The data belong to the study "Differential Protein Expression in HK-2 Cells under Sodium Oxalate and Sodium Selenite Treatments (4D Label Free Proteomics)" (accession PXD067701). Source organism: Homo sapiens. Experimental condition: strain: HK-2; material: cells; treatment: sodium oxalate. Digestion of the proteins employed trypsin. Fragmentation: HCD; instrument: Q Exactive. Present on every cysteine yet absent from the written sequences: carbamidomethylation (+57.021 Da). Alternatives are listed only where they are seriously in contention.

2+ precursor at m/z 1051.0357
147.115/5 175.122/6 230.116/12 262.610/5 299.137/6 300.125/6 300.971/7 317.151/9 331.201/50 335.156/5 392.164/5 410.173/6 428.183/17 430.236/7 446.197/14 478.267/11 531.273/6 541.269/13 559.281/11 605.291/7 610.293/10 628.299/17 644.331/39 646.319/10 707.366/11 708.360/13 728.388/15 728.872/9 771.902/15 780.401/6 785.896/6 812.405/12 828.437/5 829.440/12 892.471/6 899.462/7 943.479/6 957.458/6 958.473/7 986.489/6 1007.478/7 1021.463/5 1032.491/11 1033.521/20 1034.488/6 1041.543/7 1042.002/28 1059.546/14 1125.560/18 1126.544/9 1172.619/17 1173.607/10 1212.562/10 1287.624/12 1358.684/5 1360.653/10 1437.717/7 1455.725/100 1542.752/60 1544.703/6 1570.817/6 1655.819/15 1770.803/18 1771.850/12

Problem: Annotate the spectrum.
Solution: {"y1": 147.115, "y3": 331.201, "y6": 644.331, "y8": 829.440, "y9": 958.473, "y10": 1059.546, "y11": 1172.619, "y12": 1287.624, "y13": 1358.684, "y14": 1455.725, "y15": 1542.752, "y16^2": 828.437, "y17^2": 892.471, "y19^2": 986.489, "b5": 559.281, "b16": 1655.819, "y8-17": 812.405, "y14-18": 1437.717, "b4-18": 428.183, "b5-18": 541.269, "b6-18": 628.299, "b11-18": 1125.560, "b11-17": 1126.544, "prec-18^2": 1042.002, "internal-TQ": 230.116}

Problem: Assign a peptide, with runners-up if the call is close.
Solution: {"ESTQLSPADLTEGKPTDPSK": "near certain"}

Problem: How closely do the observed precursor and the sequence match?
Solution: Compared with the calculated m/z (1051.0184), the error amounts to +16.5 ppm.